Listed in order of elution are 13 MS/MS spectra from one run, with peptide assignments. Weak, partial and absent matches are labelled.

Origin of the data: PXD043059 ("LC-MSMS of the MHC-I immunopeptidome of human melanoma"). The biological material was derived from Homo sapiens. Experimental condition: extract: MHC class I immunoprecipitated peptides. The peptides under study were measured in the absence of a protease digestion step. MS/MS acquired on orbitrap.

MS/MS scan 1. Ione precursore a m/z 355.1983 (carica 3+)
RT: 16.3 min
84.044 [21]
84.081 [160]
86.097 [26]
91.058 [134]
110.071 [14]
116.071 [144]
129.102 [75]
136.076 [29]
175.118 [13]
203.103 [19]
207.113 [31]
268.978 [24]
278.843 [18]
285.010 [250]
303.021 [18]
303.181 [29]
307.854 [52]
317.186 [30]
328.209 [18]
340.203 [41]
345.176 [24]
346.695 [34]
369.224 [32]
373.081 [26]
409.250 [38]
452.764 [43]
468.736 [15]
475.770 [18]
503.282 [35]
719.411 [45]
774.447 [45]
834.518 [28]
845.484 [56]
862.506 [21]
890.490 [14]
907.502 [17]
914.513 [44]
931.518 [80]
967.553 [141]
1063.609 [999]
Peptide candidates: no reliable match

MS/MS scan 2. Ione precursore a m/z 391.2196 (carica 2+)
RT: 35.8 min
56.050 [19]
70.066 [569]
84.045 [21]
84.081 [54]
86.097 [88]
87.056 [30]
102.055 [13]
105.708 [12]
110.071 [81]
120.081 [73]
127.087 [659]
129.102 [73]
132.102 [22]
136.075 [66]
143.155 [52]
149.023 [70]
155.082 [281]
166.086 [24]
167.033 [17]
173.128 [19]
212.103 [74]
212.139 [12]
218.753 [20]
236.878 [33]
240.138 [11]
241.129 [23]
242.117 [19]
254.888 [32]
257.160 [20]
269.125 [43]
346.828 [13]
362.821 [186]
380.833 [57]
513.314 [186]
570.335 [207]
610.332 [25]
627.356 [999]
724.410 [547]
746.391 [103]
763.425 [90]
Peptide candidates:
1) GPGGAPRVA	likely
2) PGGGPVRAA	unlikely
Marked peaks (top candidate):
y5: 513.314
y5²⁺: 257.160
y6: 570.335
y7: 627.356
y8: 724.410
b2: 155.082
b3: 212.103
b4: 269.125
y7-NH3: 610.332
a2: 127.087
a4: 241.129
imm. P: 70.066

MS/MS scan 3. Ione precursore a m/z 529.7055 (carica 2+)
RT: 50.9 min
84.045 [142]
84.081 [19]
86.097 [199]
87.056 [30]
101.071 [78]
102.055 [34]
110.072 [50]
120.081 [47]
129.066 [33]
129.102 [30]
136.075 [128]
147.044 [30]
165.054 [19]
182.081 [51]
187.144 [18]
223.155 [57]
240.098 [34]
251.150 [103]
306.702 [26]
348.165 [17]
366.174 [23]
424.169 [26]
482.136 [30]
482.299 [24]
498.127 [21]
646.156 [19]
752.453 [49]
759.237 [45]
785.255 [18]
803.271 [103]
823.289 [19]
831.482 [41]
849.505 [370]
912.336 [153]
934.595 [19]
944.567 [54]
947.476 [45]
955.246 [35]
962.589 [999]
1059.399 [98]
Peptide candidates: unassigned

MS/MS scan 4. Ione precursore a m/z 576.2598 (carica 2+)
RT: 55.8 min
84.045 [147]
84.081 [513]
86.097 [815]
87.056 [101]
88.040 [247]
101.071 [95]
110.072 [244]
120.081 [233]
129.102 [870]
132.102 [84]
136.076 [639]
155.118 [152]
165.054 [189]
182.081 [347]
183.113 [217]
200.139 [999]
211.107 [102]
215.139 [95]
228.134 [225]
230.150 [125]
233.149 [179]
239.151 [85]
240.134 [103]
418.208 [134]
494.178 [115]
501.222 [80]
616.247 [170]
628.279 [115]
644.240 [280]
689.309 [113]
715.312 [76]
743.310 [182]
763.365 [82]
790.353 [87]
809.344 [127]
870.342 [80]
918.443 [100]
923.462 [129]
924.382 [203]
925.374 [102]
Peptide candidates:
1) NLDGGNYHVY	probable
Source protein: Neurofascin (NFASC, O94856)
Marked peaks:
y1: 182.081
y3: 418.208
y8: 924.382
b2: 228.134
b2-NH3: 211.107
a1: 87.056
a2: 200.139
imm. L/I: 86.097
imm. D: 88.040
imm. H: 110.072
imm. Y: 136.076

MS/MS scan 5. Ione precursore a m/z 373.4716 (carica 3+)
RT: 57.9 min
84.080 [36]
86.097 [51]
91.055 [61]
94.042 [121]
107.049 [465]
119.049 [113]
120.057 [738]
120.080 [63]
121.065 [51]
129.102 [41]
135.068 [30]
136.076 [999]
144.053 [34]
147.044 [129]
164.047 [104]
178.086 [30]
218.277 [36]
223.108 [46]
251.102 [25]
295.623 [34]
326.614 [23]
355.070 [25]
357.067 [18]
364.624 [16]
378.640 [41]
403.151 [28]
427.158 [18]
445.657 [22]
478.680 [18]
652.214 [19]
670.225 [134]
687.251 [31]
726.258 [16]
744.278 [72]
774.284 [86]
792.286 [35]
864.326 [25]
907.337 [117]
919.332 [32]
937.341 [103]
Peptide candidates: no peptide assigned

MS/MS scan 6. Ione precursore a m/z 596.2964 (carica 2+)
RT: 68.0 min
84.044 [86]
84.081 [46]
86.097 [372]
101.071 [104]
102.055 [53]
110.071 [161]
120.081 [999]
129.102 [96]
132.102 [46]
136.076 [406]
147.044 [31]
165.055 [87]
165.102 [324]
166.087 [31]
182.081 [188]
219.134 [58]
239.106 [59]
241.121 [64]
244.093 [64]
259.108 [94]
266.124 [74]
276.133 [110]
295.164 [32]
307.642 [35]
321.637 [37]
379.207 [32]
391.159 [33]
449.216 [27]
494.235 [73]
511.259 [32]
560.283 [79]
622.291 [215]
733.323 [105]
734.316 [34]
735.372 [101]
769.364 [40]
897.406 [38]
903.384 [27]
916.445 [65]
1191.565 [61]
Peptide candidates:
1) FQDQLHQLY	probable
Source protein: Signal transducer and activator of transcription 2 (STAT2, P52630)
Marked peaks:
y1: 182.081
y2: 295.164
y4: 560.283
y7: 916.445
b2: 276.133
b3: 391.159
b6: 769.364
b7: 897.406
b7²⁺: 449.216
b2-NH3: 259.108
int. QD: 244.093
int. HQ: 266.124
int. QLH: 379.207
int. DQLH: 494.235
imm. Q-NH3: 84.044
imm. L/I: 86.097
imm. Q: 101.071
imm. H: 110.071
imm. F: 120.081
imm. Y: 136.076

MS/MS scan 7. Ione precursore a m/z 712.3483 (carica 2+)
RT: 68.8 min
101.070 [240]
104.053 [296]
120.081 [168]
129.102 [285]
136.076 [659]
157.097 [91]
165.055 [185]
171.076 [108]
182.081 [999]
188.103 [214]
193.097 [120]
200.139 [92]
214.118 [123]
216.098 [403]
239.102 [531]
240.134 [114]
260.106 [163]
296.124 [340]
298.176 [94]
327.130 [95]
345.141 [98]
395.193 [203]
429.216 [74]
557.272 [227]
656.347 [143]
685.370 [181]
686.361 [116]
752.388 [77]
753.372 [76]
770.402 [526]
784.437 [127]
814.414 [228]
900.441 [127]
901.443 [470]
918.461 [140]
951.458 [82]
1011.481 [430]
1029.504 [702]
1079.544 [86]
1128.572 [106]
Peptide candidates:
1) NTEKPSLMQVGGY	confident
Source protein: Protein TANC1 (TANC1, Q9C0D5)
Marked peaks:
y1: 182.081
y2: 239.102
y3: 296.124
y4: 395.193
y9: 951.458
b2: 216.098
b3: 345.141
b7: 770.402
b8: 901.443
b9: 1029.504
b10: 1128.572
b3-H2O: 327.130
b7-H2O: 752.388
b7-NH3: 753.372
a2: 188.103
int. VG-CO: 129.102
int. VG: 157.097
int. VGG: 214.118
int. MQ: 260.106
int. PSL: 298.176
int. PSLM: 429.216
int. PSLMQ: 557.272
int. PSLMQV: 656.347
imm. Q: 101.070
imm. M: 104.053
imm. Y: 136.076

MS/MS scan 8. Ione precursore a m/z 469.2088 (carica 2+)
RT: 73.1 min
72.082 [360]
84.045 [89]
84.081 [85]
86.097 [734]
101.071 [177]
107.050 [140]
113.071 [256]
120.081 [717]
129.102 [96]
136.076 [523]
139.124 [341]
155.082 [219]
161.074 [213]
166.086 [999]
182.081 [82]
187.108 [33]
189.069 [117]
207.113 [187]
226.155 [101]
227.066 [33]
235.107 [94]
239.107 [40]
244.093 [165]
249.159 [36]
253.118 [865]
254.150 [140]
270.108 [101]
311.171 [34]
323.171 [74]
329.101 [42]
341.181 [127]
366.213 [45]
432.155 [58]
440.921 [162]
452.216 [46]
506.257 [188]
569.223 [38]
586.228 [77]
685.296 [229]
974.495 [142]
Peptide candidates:
1) GMQDPGVSF	probable
Source protein: Zinc finger FYVE domain-containing protein 9 (ZFYVE9, O95405)
Marked peaks:
y1: 166.086
y2: 253.118
y5: 506.257
b2: 189.069
b4: 432.155
b6: 586.228
b7: 685.296
y2-H2O: 235.107
a2: 161.074
int. PG: 155.082
int. VS: 187.108
int. QD: 244.093
int. PGV: 254.150
int. DPG: 270.108
int. PGVS: 341.181
imm. V: 72.082
imm. Q-NH3: 84.045
imm. Q: 101.071
imm. F: 120.081

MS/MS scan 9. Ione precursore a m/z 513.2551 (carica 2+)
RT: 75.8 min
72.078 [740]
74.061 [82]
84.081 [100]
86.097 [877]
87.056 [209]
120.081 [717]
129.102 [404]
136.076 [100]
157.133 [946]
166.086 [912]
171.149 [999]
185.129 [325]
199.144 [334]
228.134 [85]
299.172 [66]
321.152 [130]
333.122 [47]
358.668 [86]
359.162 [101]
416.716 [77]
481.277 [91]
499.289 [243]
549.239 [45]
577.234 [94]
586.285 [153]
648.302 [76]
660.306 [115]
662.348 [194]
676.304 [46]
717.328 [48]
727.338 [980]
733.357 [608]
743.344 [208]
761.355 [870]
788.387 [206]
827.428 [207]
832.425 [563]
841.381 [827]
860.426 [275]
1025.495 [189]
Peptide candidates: not identified

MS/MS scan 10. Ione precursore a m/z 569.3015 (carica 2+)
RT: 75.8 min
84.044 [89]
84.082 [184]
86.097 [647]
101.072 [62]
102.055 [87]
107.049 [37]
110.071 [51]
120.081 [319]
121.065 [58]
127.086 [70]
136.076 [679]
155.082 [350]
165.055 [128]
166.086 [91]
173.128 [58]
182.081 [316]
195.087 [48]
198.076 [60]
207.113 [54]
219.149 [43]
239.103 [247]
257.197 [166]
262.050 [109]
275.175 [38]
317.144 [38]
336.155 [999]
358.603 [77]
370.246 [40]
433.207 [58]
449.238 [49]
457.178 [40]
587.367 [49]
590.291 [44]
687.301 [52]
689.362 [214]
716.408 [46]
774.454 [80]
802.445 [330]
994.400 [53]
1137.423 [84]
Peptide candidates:
1) KQFDAVLPGY	probable
Source protein: Histone-lysine N-methyltransferase 2D (KMT2D, O14686)
Marked peaks:
y1: 182.081
y2: 239.103
y3: 336.155
y4: 449.238
b5: 590.291
b6: 689.362
b7: 802.445
a7: 774.454
int. PG-CO: 127.086
int. PG: 155.082
int. FDAV: 433.207
imm. Q-NH3: 84.044
imm. K-NH3: 84.082
imm. L/I: 86.097
imm. Q: 101.072
imm. F: 120.081
imm. Y: 136.076

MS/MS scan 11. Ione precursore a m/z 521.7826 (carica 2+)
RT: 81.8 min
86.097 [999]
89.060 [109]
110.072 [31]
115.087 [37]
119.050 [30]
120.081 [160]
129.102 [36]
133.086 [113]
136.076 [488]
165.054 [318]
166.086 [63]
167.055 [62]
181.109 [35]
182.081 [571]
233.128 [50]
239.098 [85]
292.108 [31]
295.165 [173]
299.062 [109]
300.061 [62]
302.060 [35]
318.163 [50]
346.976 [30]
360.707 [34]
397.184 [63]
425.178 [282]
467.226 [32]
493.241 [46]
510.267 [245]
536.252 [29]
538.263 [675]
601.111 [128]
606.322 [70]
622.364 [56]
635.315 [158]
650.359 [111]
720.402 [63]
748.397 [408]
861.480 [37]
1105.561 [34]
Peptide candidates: no confident match

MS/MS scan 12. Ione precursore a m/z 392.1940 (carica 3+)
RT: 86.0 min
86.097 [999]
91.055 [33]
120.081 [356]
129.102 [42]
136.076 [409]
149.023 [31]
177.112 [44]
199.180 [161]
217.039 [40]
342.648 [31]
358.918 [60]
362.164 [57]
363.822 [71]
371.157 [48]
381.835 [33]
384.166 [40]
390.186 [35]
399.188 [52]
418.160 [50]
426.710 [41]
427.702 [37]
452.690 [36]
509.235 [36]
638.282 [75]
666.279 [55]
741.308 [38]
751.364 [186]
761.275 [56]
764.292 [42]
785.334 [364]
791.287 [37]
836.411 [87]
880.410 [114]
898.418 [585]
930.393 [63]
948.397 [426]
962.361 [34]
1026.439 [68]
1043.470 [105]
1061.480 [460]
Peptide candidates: unknown

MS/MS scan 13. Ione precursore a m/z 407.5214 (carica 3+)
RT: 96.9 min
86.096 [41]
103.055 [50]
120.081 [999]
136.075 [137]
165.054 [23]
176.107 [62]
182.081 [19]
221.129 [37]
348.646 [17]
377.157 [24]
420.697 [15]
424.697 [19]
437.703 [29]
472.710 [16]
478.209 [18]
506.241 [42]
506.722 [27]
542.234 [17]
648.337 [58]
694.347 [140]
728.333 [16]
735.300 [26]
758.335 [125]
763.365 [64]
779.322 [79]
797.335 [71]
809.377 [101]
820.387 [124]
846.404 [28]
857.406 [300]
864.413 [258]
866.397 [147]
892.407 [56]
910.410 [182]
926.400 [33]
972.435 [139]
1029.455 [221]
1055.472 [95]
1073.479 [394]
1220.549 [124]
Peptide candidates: no peptide assigned